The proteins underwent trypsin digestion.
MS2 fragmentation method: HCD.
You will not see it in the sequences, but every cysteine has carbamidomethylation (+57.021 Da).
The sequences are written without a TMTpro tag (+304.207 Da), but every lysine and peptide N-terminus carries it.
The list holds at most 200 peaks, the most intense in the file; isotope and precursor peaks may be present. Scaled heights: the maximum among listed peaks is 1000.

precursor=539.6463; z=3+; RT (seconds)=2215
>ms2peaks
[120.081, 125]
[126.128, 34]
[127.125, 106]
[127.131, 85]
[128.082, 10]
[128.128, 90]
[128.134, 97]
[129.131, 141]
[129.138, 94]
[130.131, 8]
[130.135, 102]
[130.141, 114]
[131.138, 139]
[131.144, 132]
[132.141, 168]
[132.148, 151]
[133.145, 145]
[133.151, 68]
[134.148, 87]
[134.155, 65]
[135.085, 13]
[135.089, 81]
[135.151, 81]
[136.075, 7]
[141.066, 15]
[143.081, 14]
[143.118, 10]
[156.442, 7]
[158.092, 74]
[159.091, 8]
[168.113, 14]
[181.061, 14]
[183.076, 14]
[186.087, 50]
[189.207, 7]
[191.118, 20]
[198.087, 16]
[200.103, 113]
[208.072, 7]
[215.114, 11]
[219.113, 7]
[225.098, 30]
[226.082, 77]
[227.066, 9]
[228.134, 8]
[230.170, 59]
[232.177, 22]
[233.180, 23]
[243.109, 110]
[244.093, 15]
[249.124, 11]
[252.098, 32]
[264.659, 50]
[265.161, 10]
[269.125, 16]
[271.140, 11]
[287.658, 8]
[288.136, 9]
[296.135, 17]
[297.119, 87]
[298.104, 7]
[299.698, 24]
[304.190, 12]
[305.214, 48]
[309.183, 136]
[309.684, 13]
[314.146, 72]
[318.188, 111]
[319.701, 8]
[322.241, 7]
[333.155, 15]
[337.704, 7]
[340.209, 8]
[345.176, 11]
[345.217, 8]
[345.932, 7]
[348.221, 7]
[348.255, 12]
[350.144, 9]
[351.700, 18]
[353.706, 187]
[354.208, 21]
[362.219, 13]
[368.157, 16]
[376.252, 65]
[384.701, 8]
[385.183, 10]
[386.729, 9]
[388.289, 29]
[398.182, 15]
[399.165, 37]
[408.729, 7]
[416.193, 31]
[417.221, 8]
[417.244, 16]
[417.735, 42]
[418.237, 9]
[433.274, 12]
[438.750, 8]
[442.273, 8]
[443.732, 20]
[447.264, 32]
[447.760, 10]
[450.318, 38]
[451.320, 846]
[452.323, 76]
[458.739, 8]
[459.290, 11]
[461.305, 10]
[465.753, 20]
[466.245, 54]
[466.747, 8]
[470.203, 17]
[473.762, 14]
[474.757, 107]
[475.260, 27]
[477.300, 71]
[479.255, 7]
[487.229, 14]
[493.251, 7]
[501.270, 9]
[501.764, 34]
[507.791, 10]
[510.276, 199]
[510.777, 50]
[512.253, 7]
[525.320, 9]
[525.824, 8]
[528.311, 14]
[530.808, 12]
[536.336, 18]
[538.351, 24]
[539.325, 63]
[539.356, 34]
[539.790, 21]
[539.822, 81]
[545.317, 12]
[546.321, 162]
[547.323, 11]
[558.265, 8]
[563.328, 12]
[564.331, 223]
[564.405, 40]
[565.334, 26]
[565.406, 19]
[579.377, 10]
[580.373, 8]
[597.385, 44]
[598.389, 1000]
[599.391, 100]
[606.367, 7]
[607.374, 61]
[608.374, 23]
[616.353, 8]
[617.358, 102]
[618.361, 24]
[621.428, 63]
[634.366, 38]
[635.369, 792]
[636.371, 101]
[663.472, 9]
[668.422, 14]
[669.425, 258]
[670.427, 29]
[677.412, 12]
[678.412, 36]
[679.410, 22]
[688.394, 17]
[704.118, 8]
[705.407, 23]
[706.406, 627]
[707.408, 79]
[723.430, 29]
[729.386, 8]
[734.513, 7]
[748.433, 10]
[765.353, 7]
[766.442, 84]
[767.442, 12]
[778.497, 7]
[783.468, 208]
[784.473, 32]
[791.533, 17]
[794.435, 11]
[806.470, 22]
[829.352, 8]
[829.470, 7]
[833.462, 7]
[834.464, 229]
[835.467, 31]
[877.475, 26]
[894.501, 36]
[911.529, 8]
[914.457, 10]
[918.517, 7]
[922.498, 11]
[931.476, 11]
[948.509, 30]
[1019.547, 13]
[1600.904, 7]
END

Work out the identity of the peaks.
imm. F	120.081
reporter ion	126.128
reporter ion	127.125
reporter ion	127.131
reporter ion	128.128
reporter ion	128.134
reporter ion	129.131
reporter ion	129.138
reporter ion	130.131
reporter ion	130.135
reporter ion	130.141
reporter ion	131.138
reporter ion	131.144
reporter ion	132.141
reporter ion	132.148
reporter ion	133.145
reporter ion	133.151
reporter ion	134.148
reporter ion	134.155
reporter ion	135.151
internal AA	143.081
internal NA-CO	158.092
internal NA	186.087
internal AF-CO	191.118
internal AQ	200.103
internal QN-CO	215.114
internal AF	219.113
internal QN	243.109
internal AAQ	271.140
y2^2	299.698
cleaved tag	305.214
internal AQN	314.146
internal NAF	333.155
a1	348.255
b1	376.252
internal AAQN	385.183
y1	451.320
y1 iso1	452.323
b2-H2O	459.290
b2	477.300
a3	536.336
b3-H2O	546.321
b3-H2O iso1	547.323
b3	564.331
b3 iso1	565.334
y2	598.389
y2 iso1	599.391
a4	607.374
a4 iso1	608.374
b4-H2O	617.358
b4-H2O iso1	618.361
b4	635.369
b4 iso1	636.371
y3	669.425
y3 iso1	670.427
a5	678.412
a5 iso1	679.410
b5-H2O	688.394
b5	706.406
b5 iso1	707.408
y4-NH3	766.442
y4-NH3 iso1	767.442
y4	783.468
y4 iso1	784.473
a6	806.470
b6	834.464
b6 iso1	835.467
y5-NH3	894.501
y5	911.529
b7-NH3	931.476
b7	948.509
b8	1019.547

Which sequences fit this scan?
1. ATSAAQNAFK | 0.99

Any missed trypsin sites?
There are none.

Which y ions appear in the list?
y1, y2, y3, y4 and y5.

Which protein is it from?
Secretory carrier-associated membrane protein 1 (Scamp1, Q8K021), residues 325 to 334.